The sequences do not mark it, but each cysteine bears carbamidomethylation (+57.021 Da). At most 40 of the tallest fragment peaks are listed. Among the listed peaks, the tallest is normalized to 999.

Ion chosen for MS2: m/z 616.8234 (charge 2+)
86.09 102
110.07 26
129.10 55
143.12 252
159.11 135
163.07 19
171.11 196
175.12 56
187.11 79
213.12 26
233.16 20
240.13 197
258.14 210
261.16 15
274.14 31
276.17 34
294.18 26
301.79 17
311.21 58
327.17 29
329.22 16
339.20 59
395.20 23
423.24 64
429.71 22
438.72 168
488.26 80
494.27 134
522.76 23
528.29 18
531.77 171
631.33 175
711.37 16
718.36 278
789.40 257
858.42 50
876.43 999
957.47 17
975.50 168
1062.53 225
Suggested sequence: GLSVSASHAFTR
Conf.: very strong
PTMs: none
Calculated mass: 1231.6309 Da
Bond coverage: 10 of 11
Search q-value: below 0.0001
Labelled peaks:
175.12  y1
276.17  y2
423.24  y3
494.27  y4
631.33  y5
718.36  y6
789.40  y7
395.20  y7++
876.43  y8
438.72  y8++
975.50  y9
488.26  y9++
1062.53  y10
531.77  y10++
171.11  b2
258.14  b3
858.42  y8-H2O
429.71  y8-H2O++
522.76  y10-H2O++
240.13  b3-H2O
339.20  b4-H2O
143.12  a2
159.11  SV-CO internal
187.11  SV internal
274.14  SVS internal
86.09  imm(L/I)
110.07  imm(H)

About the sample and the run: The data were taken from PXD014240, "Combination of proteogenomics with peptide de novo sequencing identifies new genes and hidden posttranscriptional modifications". The sample analysed here came from Sordaria macrospora. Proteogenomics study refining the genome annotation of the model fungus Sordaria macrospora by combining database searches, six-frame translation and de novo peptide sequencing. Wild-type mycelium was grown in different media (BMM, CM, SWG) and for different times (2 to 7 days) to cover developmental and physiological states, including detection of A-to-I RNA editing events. Recorded for this sample: strain: R19027 (wild type); genotype: wild type; genome: PRJNA391581; material: mycelium; time: 7 days; medium: BMM liquid medium; method: trypsin digestion, pH 8. The proteins were cleaved with trypsin.